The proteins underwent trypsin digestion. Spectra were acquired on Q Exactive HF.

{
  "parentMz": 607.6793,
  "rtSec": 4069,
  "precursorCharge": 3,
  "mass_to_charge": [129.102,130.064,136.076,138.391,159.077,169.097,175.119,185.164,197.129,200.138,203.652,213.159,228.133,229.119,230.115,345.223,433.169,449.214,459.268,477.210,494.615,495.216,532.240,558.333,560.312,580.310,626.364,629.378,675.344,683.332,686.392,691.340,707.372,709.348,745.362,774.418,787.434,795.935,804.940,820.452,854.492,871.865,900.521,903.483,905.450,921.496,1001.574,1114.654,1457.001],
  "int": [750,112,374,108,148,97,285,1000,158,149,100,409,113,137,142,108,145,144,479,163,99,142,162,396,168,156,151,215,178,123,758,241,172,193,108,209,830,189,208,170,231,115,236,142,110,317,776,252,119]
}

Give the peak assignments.
y1 +R 175.119; y3 +LG 345.223; y4 +N 459.268; y5 +V 558.333; y6 +A 629.378; y7 +G 686.392; y8 +T 787.434; y9 +I 900.521; y10 +T 1001.574; y11 +L 1114.654; y12 2+ +H 626.364; y15 2+ +ELD 804.940; b2 +IV 213.159; b6 707.372; b7 +L 820.452; b8 +T 921.496; y15-H2O 2+ 795.935; b8-H2O 903.483; a2 185.164; int TG 159.077; int NL-CO 200.138; int NL 228.133; int VE 229.119; int TGA 230.115; int ELDH 495.216

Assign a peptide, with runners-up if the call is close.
{"IVELDHLTITGAVNLGR": "firm"}

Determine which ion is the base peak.
m/z 185.164 corresponds to a2, i.e. the first 2 residues (IV), charge 1+, minus CO.

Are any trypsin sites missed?
No.

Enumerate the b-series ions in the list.
b2, b6, b7 and b8.

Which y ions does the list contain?
y1, y3, y4, y5, y6, y7, y8, y9, y10, y11, y12 and y15.